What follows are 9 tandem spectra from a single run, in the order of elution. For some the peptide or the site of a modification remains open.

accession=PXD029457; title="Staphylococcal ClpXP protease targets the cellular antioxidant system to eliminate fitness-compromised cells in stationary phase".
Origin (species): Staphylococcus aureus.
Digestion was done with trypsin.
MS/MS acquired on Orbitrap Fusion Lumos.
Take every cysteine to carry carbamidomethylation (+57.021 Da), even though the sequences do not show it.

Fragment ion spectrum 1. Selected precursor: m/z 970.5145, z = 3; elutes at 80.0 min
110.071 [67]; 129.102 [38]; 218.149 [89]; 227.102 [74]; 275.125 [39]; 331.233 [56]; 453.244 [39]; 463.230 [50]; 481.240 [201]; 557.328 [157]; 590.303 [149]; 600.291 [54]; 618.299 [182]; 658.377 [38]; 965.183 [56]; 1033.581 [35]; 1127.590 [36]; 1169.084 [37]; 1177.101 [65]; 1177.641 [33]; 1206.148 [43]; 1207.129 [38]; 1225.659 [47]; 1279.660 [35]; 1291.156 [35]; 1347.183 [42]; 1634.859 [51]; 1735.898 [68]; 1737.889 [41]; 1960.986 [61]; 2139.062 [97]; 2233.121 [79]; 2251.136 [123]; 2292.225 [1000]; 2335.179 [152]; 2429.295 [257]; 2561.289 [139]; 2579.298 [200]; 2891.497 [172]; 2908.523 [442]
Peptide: ETIHHPETDEIIIRPDELITPEIAK (confidence 90%)
Precursor neutral mass: 2908.522 Da
Fragment annotation:
110.071 → immonium H
129.102 → y1-H2O
218.149 → y2
227.102 → PE internal
275.125 → HH internal
331.233 → y3
453.244 → a4
463.230 → b4-H2O
481.240 → b4
557.328 → y5
590.303 → a5
600.291 → b5-H2O
618.299 → b5
658.377 → y6
1033.581 → y18^2
1177.101 → b20^2
1206.148 → y21-H2O^2
1225.659 → y11
2139.062 → b18
2292.225 → y20
2335.179 → b20-H2O
2429.295 → y21
2561.289 → b22-H2O
2579.298 → b22

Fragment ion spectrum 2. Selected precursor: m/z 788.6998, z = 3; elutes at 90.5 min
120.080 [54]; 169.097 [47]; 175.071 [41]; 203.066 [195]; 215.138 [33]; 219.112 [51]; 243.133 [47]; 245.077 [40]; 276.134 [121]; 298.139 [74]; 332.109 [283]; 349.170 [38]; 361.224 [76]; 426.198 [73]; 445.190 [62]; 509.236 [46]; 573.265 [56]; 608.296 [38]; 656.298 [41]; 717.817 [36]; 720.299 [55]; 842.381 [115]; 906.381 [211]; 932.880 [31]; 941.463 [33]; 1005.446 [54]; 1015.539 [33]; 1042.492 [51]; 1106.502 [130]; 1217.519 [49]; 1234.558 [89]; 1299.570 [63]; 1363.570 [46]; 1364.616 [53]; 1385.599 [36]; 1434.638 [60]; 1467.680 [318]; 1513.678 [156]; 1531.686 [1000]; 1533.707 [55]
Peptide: SDELFAGLPAEQTVWM[Oxidation]SHSDK (confidence 99%)
Precursor neutral mass: 2363.078 Da
Fragment annotation:
120.080 → immonium F
169.097 → PA internal
175.071 → a2
203.066 → b2
215.138 → EL-CO internal
219.112 → FA internal
243.133 → EL internal
245.077 → DE internal
276.134 → FAG internal
298.139 → PAE internal
332.109 → b3
349.170 → y3
426.198 → PAEQ internal
445.190 → b4
573.265 → y5
656.298 → y6-CH4SO
717.817 → y12^2
720.299 → y6
842.381 → y15-H2O^2
906.381 → y7
1005.446 → y8
1042.492 → y9-CH4SO
1106.502 → y9
1217.519 → y10-NH3
1234.558 → y10
1363.570 → y11
1434.638 → y12
1467.680 → y13-CH4SO
1513.678 → y13-H2O
1531.686 → y13

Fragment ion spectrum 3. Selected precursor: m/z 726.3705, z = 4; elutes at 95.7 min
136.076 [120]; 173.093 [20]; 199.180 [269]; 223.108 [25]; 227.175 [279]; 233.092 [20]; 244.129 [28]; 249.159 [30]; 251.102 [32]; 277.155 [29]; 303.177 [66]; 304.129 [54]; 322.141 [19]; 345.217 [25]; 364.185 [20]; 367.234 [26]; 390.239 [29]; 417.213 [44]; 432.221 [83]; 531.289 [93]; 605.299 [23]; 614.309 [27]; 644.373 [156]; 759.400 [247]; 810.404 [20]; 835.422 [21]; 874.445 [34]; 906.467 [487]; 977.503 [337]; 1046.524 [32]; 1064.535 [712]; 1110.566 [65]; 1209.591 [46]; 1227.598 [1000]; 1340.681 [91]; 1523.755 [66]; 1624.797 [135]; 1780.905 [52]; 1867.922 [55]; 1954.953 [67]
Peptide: TAAYLLSDLSSGVTGENIHVDSGFHAIK (confidence 90%)
Precursor neutral mass: 2901.453 Da
Fragment annotation:
136.076 → immonium Y
173.093 → b2
244.129 → b3
835.422 → b8
874.445 → y8
1110.566 → y10
1209.591 → b24-NH3^2
1523.755 → y14
1624.797 → y15
1780.905 → y17
1867.922 → y18
1954.953 → y19

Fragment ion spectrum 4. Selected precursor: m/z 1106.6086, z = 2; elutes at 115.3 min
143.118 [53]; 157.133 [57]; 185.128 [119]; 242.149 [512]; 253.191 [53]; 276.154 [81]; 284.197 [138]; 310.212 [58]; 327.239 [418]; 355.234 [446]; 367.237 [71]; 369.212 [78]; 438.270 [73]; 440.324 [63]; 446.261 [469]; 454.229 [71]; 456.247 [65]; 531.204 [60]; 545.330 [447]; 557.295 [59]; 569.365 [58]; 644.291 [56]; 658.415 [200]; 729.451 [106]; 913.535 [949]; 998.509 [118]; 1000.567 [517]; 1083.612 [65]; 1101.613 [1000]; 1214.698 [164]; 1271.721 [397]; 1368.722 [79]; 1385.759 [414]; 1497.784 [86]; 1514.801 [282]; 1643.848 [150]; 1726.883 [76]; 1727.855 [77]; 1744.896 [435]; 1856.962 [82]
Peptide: ALGLITEENGITSPSAIVGLEK (confidence 99%)
Precursor neutral mass: 2211.203 Da
Fragment annotation:
157.133 → a2
185.128 → b2
242.149 → b3
276.154 → y2
284.197 → LGL internal
327.239 → a4
355.234 → b4
369.212 → PSAI internal
446.261 → y4
545.330 → y5
569.365 → b6
658.415 → y6
729.451 → y7
913.535 → y9
998.509 → b10
1000.567 → y10
1083.612 → y11-H2O
1101.613 → y11
1214.698 → y12
1271.721 → y13
1385.759 → y14
1497.784 → y15-NH3
1514.801 → y15
1643.848 → y16
1726.883 → y17-H2O
1727.855 → y17-NH3
1744.896 → y17

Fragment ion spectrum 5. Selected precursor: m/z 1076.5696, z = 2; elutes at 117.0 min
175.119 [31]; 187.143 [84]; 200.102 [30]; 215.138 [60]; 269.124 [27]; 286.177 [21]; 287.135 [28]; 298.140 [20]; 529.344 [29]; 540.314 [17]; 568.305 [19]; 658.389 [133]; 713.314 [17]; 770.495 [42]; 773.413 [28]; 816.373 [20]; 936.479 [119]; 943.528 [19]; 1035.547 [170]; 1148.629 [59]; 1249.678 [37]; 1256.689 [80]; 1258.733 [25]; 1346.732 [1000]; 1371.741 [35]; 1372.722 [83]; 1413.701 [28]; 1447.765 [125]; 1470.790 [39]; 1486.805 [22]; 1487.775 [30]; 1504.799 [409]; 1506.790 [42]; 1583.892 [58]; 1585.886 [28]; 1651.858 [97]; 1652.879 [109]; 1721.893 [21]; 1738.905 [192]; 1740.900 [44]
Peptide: TIAQSFGTPTIVYDELQIR (confidence 99%)
Precursor neutral mass: 2151.125 Da
Fragment annotation:
175.119 → y1
187.143 → a2
200.102 → AQ internal
215.138 → b2
269.124 → AQS-H2O internal
286.177 → b3
287.135 → AQS internal
529.344 → y4
658.389 → y5
773.413 → y6
936.479 → y7
1035.547 → y8
1148.629 → y9
1249.678 → y10
1346.732 → y11
1447.765 → y12
1487.775 → y13-NH3
1504.799 → y13
1651.858 → y14
1738.905 → y15

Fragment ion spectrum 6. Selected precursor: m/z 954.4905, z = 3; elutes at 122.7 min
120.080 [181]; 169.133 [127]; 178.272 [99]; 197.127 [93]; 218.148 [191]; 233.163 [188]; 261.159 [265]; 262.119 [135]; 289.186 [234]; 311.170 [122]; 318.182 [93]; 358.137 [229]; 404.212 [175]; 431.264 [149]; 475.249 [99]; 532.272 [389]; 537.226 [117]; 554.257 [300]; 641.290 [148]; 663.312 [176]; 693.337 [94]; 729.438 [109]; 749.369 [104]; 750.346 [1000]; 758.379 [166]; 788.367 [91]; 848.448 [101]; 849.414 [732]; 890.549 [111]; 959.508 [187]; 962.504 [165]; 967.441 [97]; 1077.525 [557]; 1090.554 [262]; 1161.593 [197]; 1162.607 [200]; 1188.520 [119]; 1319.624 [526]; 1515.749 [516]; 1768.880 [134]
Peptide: FLIGIGQTEMAVSPVNQDIVSMGANAAK (confidence 90%)
Precursor neutral mass: 2860.450 Da
Fragment annotation:
120.080 → immonium F
218.148 → y2
233.163 → a2
261.159 → b2
289.186 → y3
311.170 → PVN internal
358.137 → NQD internal
431.264 → b4
554.257 → PVNQD internal
749.369 → y8
959.508 → b9
1090.554 → b10
1161.593 → b11
1768.880 → b17-NH3

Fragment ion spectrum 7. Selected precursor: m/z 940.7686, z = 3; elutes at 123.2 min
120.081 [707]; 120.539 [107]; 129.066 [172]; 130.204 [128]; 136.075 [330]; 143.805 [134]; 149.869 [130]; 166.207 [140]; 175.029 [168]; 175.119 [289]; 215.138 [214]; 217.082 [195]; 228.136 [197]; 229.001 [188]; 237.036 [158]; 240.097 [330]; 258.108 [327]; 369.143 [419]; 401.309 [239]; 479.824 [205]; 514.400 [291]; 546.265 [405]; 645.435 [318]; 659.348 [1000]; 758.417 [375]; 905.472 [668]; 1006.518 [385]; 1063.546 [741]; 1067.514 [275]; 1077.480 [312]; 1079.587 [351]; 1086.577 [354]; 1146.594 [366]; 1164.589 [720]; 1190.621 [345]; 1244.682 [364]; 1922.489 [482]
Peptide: EQEVFM[Oxidation]GDFPLMTDTGTFVINGAER (confidence 50%); or EQEVFMGDFPLM[Oxidation]TDTGTFVINGAER (confidence 40%)
Localization is not certain.
Precursor neutral mass: 2819.284 Da
Fragment annotation, taking the likeliest candidate:
120.081 → immonium F
129.066 → GA internal
175.119 → y1
217.082 → TD internal
228.136 → IN internal
240.097 → b2-H2O
258.108 → b2
369.143 → b3-H2O
546.265 → y5
659.348 → y6
758.417 → y7
905.472 → y8
1006.518 → y9
1063.546 → y10
1146.594 → y11-H2O
1164.589 → y11

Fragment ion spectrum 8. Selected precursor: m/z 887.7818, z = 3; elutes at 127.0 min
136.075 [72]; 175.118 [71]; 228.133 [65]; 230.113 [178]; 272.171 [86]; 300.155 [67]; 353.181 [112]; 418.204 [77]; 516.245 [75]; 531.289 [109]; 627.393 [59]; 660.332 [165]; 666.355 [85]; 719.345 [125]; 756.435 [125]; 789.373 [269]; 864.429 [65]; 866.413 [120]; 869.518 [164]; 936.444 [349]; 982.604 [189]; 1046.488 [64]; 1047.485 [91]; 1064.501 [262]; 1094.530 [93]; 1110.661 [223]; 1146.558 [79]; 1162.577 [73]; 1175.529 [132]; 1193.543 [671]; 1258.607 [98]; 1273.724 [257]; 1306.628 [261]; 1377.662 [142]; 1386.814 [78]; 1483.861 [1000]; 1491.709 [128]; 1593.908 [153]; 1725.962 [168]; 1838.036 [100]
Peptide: VNLSQTFEPISWLHLLGTDDYGR (confidence 60%)
Precursor neutral mass: 2660.324 Da
Fragment annotation:
136.075 → immonium Y
175.118 → y1
1146.558 → y10
Likely interfering peptide: IGEFDYVLNQPLYQLIEQVKPR (3+), giving y2 272.171, b3 300.155, y5 627.393, y6 756.435, y7 869.518, y8 982.604, y9 1110.661, y10 1273.724, y11 1386.814, y12 1483.861, y14 1725.962

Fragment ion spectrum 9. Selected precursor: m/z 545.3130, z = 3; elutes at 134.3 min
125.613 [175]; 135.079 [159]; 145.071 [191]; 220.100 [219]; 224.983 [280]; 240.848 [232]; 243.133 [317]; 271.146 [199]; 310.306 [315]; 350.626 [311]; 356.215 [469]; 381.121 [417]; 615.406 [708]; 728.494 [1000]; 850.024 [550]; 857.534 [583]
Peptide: YGCVLAIEILELLK (confidence 90%)
Precursor neutral mass: 1632.917 Da
Fragment annotation:
243.133 → IE internal
356.215 → IEI internal
381.121 → b3
615.406 → y5
728.494 → y6
857.534 → y7